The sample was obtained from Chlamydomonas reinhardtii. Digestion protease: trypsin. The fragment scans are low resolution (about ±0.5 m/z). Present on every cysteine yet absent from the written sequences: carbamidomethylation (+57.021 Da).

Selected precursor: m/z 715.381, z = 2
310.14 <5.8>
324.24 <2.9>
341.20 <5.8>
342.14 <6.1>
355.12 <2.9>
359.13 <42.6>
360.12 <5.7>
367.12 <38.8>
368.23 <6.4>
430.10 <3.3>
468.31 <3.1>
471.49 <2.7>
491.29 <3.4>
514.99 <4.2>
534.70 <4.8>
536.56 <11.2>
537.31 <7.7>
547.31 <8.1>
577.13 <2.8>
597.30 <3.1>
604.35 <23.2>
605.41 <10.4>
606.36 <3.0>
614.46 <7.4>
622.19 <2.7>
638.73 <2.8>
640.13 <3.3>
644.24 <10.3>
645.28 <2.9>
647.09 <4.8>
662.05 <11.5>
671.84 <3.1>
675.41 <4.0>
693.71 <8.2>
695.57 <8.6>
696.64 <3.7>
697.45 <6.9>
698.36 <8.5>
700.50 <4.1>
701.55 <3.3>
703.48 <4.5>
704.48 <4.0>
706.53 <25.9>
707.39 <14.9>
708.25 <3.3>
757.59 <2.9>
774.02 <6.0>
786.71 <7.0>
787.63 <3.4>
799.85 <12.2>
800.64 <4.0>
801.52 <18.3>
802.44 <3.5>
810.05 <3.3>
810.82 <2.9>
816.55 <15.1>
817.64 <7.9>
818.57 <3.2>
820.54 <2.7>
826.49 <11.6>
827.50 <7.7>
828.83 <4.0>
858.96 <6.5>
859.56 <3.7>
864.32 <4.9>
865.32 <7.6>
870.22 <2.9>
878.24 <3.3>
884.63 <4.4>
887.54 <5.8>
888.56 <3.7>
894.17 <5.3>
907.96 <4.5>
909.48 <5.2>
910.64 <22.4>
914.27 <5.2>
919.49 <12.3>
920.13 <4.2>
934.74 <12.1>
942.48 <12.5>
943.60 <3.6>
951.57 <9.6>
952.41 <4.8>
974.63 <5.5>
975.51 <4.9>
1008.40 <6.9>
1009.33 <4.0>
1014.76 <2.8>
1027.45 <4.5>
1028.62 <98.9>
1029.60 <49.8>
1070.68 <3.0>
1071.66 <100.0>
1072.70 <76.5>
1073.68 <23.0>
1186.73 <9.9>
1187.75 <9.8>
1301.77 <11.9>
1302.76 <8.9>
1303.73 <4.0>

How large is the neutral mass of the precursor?
Evaluating 2 × (m/z − 1.00728) gives 1428.747 Da.

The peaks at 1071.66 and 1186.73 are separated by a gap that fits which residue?
Observed difference: 115.07. Matching residue: aspartate (D). Residue mass: 115.03.

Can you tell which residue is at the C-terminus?
Arginine, i.e. R.

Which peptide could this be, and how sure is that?
KDDPSAVIGSTALR
Conf.: high, 99%

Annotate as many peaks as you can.
547.31 y5 | 604.35 y6 | 816.55 y8 | 887.54 y9 | 974.63 y10 | 1071.66 y11 | 1186.73 y12 | 1301.77 y13 | 359.13 b3 | 614.46 b6 | 826.49 b8 | 700.50 y7-NH3 | 342.14 b3-NH3 | 597.30 b6-NH3 | 536.56 y11++ or b11++ | 706.53 parent-H2O++ | 360.12 b3 M+1 | 605.41 y6 M+1 | 817.64 y8 M+1 | 827.50 b8 M+1 | 888.56 y9 M+1 | 1072.70 y11 M+1 | 1302.76 y13 M+1